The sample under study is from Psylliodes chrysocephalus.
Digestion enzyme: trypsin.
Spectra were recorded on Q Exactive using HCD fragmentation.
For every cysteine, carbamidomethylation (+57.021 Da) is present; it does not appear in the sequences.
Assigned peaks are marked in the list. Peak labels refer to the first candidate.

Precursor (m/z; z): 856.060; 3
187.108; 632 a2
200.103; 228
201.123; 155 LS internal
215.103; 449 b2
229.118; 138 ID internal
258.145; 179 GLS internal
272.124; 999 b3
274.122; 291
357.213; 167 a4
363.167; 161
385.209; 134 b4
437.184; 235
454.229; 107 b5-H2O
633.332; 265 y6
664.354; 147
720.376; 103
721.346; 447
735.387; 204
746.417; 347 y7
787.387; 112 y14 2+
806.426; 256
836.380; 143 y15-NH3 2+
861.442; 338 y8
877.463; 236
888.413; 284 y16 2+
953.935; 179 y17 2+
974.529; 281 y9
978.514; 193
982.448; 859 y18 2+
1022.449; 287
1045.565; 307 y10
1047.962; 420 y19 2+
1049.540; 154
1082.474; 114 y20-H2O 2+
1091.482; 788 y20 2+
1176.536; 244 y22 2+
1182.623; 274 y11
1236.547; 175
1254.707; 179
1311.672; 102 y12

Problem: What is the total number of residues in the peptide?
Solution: 24 residues long.

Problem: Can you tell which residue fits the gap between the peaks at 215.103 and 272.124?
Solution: They sit 57.021 apart, and that matches glycine (G) (residue mass 57.021).

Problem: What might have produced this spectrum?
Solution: DVGLSMGMSDDFEHAIDLGSTNVR (prob. 99%)

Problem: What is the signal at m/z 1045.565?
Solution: m/z 1045.565 is y10: the last 10 residues (AIDLGSTNVR), charge 1+.

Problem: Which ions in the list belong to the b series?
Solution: b2, b3 and b4.

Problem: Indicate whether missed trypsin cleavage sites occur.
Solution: The peptide contains none.

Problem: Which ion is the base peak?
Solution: The peak at m/z 272.124 is b3: the first 3 residues (DVG), charge 1+.